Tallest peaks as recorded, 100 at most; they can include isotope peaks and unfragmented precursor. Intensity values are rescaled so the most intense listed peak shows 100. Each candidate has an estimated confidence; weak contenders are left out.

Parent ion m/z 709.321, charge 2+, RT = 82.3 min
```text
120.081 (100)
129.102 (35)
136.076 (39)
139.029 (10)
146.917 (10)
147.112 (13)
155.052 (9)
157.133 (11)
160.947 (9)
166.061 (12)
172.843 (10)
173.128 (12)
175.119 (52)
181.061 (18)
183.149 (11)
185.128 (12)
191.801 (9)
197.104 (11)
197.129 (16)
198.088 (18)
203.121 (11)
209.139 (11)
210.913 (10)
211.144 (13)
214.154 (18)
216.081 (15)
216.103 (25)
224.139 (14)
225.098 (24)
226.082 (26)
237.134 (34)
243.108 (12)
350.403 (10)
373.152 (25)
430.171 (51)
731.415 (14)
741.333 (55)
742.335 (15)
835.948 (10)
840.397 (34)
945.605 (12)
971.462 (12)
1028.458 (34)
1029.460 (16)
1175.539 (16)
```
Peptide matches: {"QNFGMVSNSFMR": 0.99}
From protein: Tellurite resistance protein (terE, B4EW71); Organism: Proteus mirabilis; Measured neutral mass: 1416.627 Da
Peak labels: 175.119: y1 | 741.333: y6 | 840.397: y7 | 971.462: y8 | 1028.458: y9 | 1175.539: y10 | 243.108: b2 | 225.098: b2-H2O | 226.082: b2-NH3 | 373.152: b3-NH3 | 430.171: b4-NH3 | 120.081: immonium F | 742.335: y6 iso1 | 1029.460: y9 iso1

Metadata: Species in the dataset: Candida albicans and Proteus mirabilis HI4320. The sample: strain: HI4320; medium: KBM cell culture medium; treatment: none (unconditioned medium); time: 5 h. Digestion enzyme: trypsin. The instrument in this experiment was Q Exactive HF.